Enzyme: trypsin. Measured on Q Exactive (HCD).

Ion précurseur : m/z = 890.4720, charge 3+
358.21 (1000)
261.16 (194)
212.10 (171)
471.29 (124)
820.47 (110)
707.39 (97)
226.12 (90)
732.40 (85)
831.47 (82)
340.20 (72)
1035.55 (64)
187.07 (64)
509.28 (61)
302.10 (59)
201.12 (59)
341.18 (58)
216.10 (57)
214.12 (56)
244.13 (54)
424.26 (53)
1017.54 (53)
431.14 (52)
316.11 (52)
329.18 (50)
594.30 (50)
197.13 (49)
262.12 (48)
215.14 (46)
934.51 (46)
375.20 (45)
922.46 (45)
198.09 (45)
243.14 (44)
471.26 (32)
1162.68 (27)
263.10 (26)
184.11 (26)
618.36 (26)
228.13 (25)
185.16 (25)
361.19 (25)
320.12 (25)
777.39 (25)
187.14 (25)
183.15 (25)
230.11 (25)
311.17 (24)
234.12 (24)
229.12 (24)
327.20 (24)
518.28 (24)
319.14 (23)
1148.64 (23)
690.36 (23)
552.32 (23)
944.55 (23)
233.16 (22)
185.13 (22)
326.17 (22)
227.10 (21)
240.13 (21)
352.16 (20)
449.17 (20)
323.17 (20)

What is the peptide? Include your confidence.
KNGFFLLNTIFDGEELVNFIPNK, probability 99%

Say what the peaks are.
184.11: internal PN-CO; 187.07: internal GE; 187.14: internal TI-CO; 197.13: internal TI-H2O; 198.09: internal NT-H2O; 212.10: internal PN; 214.12: internal VN; 215.14: internal TI; 216.10: internal NT; 226.12: b2-NH3; 228.13: internal LN; 234.12: internal NF-CO; 243.14: b2; 244.13: y2-NH3; 261.16: y2; 262.12: internal NF; 263.10: internal FD; 302.10: internal DGE; 311.17: internal LNT-H2O; 316.11: internal GEE; 319.14: internal NGF; 320.12: internal FDG; 327.20: internal LVN; 329.18: internal LNT; 340.20: y3-H2O; 341.18: y3-NH3; 352.16: internal GFF; 358.21: y3; 361.19: internal VNF; 375.20: internal NFI; 431.14: internal DGEE; 449.17: internal FDGE; 471.29: y4; 509.28: b9-H2O^2; 518.28: b9^2; 594.30: b5; 618.36: y5; 690.36: b6-NH3; 707.39: b6; 732.40: y6; 820.47: b7; 831.47: y7; 934.51: b8; 944.55: y8; 1017.54: b9-H2O; 1035.55: b9; 1148.64: b10